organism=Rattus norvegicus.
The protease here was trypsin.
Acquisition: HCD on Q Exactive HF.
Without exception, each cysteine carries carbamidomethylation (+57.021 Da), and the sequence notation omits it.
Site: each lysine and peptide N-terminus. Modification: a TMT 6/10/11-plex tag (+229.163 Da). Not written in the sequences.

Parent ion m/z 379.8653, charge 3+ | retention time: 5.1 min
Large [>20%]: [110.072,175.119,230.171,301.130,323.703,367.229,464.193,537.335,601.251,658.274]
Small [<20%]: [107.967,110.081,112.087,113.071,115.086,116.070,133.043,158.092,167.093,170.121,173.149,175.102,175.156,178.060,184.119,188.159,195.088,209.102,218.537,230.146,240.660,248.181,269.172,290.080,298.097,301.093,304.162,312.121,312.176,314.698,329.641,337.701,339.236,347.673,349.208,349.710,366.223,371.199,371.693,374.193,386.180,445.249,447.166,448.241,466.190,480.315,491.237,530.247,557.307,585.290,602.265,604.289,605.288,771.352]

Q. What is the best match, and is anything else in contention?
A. HLGHCER - near certain

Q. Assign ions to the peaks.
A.
mz,ion
175.119,y_1
304.162,y_2
464.193,y_3
601.251,y_4
301.130,y_4²⁺
658.274,y_5
329.641,y_5²⁺
771.352,y_6
386.180,y_6²⁺
367.229,b_1
184.119,b_1²⁺
480.315,b_2
240.660,b_2²⁺
537.335,b_3
269.172,b_3²⁺
337.701,b_4²⁺
158.092,y_1-NH3
447.166,y_3-NH3
339.236,a_1
374.193,p-NH3³⁺
167.093,int GH-CO
195.088,int GH
290.080,int CE
298.097,int HC
110.072,H immonium
112.087,R-NH3 immonium
133.043,C(cam) immonium
230.171,tag ion

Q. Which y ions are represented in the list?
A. y1, y2, y3, y4, y5 and y6.

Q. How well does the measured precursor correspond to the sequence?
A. The error is +2.5 ppm relative to the theoretical m/z of 379.8643.